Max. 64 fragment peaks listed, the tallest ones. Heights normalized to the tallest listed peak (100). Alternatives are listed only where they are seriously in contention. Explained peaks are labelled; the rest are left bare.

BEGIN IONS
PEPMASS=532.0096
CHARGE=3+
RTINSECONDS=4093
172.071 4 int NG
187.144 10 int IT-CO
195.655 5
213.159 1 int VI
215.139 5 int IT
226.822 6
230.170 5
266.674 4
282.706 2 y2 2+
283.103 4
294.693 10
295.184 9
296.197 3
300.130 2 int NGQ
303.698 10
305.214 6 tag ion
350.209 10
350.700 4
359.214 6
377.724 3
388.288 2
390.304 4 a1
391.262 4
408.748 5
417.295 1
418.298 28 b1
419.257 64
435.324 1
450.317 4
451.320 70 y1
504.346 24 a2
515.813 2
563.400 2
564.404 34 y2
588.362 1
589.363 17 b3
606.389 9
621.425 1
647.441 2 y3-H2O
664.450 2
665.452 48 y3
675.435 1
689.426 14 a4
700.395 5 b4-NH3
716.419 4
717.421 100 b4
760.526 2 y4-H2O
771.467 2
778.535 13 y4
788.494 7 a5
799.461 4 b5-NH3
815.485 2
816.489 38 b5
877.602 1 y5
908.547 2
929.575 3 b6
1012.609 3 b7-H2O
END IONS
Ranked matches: {"(+304.21)-INGQVITIK(+304.21)": 0.99}
Calculated monoisotopic mass: 1593.0111 Da
Precursor error: -2.6 ppm
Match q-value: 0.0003

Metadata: Proteolysis: trypsin. Mass spectrometer: Orbitrap Fusion Lumos.